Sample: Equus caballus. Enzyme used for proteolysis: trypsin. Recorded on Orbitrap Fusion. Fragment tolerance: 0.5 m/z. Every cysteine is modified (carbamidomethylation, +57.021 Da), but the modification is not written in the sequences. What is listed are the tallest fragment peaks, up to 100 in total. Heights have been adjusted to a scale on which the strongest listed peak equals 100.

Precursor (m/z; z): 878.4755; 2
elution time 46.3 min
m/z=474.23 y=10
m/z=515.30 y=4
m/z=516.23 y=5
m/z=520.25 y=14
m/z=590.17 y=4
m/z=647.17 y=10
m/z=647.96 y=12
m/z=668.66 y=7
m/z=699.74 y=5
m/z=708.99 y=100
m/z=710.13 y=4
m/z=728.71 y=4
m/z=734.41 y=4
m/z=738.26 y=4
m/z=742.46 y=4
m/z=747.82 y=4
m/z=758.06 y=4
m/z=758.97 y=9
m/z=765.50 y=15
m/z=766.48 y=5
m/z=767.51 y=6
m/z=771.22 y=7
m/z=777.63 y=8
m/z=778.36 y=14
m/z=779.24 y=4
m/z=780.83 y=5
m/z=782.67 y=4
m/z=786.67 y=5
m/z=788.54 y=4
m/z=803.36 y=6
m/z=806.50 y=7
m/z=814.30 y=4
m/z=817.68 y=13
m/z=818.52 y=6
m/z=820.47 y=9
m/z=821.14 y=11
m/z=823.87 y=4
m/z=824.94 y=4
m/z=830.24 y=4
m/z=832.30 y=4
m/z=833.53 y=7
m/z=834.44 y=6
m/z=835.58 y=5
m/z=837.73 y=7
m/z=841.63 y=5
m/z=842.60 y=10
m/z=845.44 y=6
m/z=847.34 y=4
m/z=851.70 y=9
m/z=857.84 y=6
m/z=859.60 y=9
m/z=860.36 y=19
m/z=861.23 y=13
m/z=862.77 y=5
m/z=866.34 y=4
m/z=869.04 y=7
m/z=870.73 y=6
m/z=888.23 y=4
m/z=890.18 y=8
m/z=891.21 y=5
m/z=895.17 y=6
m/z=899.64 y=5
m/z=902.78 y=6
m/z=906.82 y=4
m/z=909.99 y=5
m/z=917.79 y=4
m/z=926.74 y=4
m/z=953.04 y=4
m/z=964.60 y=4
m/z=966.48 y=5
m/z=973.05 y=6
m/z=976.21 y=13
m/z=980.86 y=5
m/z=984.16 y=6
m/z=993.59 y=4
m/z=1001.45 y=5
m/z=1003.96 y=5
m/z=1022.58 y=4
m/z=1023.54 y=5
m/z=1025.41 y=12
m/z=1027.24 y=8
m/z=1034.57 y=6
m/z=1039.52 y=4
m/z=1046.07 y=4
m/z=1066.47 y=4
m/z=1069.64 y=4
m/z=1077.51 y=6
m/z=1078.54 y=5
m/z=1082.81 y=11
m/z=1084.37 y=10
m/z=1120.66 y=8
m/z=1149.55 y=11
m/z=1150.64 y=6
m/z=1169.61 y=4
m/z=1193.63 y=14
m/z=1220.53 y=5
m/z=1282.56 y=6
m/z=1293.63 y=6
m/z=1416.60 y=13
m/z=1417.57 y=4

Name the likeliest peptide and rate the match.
{"LLIPVADGM(ox)NEIWLR": "99%"}

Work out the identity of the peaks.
{"y3": 474.23, "y12^2": 708.99, "y13^2": 765.50, "b10-H2O": 1022.58, "b10-NH3": 1023.54, "y8": 1034.57, "y9": 1149.55, "y9 13C": 1150.64, "b11": 1169.61, "y10": 1220.53, "b12": 1282.56, "y12": 1416.60, "y12 13C": 1417.57}